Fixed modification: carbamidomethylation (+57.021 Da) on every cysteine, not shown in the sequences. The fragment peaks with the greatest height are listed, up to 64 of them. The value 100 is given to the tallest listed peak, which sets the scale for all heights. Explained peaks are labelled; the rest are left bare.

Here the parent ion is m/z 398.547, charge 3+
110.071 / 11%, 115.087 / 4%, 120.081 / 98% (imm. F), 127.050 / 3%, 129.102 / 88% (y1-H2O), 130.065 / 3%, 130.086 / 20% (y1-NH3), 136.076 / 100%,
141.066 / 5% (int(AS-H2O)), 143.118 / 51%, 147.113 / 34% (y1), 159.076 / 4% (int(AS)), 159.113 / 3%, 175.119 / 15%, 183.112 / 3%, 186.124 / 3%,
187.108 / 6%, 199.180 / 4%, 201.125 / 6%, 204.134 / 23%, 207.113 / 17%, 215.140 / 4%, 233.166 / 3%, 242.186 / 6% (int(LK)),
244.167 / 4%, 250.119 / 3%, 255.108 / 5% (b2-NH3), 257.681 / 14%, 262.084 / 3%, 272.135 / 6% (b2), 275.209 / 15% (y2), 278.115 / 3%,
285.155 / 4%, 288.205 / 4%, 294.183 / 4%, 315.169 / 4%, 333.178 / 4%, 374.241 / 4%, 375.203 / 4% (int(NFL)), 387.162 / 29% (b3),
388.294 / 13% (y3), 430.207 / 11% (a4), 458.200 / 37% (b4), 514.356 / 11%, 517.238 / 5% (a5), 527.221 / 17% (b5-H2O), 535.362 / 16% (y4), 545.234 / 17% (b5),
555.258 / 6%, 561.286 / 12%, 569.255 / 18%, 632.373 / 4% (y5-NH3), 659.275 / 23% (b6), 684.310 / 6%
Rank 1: DRDASNFLKK (near certain, 99%)
Modifications: none
Molecular formula: C51H84N16O17
Theoretical neutral mass: 1192.6200 Da
Taxon: Solanum lycopersicum
Residues the ladder does not order: D1-R2

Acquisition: Species sampled: Solanum lycopersicum. The sample: strain: Micro-Tom; material: stamens from 10 mm floral buds. Digestion enzyme: trypsin. Note that the instrument was Q Exactive.